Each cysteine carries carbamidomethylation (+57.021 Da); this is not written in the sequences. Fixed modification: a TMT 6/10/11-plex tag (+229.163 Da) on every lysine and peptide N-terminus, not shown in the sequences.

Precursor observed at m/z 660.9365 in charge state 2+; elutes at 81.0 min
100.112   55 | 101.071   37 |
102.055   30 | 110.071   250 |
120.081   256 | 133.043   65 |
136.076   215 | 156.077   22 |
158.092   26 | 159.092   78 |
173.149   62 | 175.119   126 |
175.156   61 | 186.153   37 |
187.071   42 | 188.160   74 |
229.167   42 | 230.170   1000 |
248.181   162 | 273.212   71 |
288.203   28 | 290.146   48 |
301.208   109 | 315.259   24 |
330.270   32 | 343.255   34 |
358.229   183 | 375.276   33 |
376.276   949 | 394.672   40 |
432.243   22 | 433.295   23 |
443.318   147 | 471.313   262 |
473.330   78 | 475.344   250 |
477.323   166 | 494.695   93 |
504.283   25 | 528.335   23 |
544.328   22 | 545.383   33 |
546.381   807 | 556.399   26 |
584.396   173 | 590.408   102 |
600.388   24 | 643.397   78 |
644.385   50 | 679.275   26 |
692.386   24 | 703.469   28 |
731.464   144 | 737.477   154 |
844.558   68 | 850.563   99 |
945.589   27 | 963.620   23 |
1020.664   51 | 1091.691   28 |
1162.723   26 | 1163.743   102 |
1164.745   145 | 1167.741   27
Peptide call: AGIIFITK
How sure: very strong
Modifications: only the fixed ones; Molecular formula: C58[13C]8H111N11[15N]2O14; Theoretical neutral mass: 1319.8583 Da; Precursor error: +0.1 ppm; Backbone bonds with an ion: 7 of 7; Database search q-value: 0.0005; Observed mass: 1319.858 Da; Order not fixed by the main ion series: none
Ions assigned: {"intact tag": 230.170, "y1+": 376.276, "b3+": 471.313, "immonium F": 120.081, "b2+": 358.229, "b4+": 584.396, "y2+": 477.323, "y4+": 737.477, "a3+": 443.318, "b5+": 731.464, "b1+": 301.208, "y3+": 590.408, "y5+": 850.563, "a1+": 273.212, "y7+": 1020.664, "a5+": 703.469, "b7+": 945.589, "a4+": 556.399}

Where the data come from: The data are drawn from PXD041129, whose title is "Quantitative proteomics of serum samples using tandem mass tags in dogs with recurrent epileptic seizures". organism=Canis lupus. Recorded for this sample: material: serum. The digesting enzyme was trypsin. Run on Q Exactive.